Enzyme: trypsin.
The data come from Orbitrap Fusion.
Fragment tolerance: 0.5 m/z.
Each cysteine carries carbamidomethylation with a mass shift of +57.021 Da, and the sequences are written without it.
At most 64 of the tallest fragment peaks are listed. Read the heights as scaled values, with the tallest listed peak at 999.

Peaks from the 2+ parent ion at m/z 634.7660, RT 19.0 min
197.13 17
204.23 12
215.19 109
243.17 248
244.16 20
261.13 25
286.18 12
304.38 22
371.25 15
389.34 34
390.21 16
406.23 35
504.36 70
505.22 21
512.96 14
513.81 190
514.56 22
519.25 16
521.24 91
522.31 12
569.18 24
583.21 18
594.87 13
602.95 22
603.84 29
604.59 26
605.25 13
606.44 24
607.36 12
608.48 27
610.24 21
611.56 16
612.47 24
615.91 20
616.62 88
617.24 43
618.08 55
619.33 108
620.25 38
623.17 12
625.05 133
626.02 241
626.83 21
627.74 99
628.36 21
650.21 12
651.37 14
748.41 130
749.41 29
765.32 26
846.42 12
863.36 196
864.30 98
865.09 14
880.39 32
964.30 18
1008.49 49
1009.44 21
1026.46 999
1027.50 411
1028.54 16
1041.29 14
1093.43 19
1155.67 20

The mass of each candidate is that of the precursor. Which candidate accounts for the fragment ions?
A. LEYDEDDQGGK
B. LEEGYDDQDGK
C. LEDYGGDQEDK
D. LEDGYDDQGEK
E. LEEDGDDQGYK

Candidate A, LEYDEDDQGGK. Matched b and y ions by option: 17 for A, 5 for B, 7 for C, 4 for D and 5 for E.

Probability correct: 0.99
Peak annotations:
204.23: y2
261.13: y3
389.34: y4
504.36: y5
619.33: y6
748.41: y7
863.36: y8
1026.46: y9
513.81: y9++
243.17: b2
406.23: b3
521.24: b4
765.32: b6
880.39: b7
215.19: a2
626.02: parent-H2O++
505.22: y5 isotope
522.31: b4 isotope
620.25: y6 isotope
749.41: y7 isotope
864.30: y8 isotope
1027.50: y9 isotope